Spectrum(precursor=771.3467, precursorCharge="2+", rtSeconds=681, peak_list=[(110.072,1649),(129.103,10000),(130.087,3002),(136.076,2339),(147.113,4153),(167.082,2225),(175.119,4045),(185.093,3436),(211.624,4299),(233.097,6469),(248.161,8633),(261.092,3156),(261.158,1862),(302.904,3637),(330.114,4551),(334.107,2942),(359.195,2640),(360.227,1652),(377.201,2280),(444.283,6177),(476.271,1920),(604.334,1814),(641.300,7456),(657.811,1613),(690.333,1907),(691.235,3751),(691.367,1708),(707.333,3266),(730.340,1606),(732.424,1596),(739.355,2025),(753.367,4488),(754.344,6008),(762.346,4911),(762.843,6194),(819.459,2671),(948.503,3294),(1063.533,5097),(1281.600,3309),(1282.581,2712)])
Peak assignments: [(129.10, "y1-H2O+"), (130.09, "y1-NH3+"), (147.11, "y1+"), (233.10, "a2+"), (248.16, "y2+"), (261.09, "b2+"), (330.11, "b3-H2O+"), (334.11, "int(SMD)"), (359.20, "y3-H2O+"), (377.20, "y3+"), (476.27, "y4+"), (604.33, "y5+"), (641.30, "y11++"), (732.42, "y6+"), (762.35, "parent-H2O++"), (762.84, "parent-NH3++"), (819.46, "y7+"), (948.50, "y8+"), (1063.53, "y9+"), (1281.60, "y11+")]
Best candidate: EMSMDESKQVETK
Match probability: 99%
Modified residues: none | Precursor mass error: +2.6 ppm | Explained intensity: 59% | Bonds covered: 10 of 12 | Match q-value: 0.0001 | Protein: Leiomodin-1 (LMOD1, P29536) | Location: 83-95 | Protein's organism: Homo sapiens | Observed mass: 1540.679 Da

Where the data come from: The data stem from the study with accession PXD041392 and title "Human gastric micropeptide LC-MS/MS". The specimen is from Homo sapiens. Proteolytic enzyme: trypsin. Spectra were acquired by HCD fragmentation; the instrument was Orbitrap Fusion Lumos.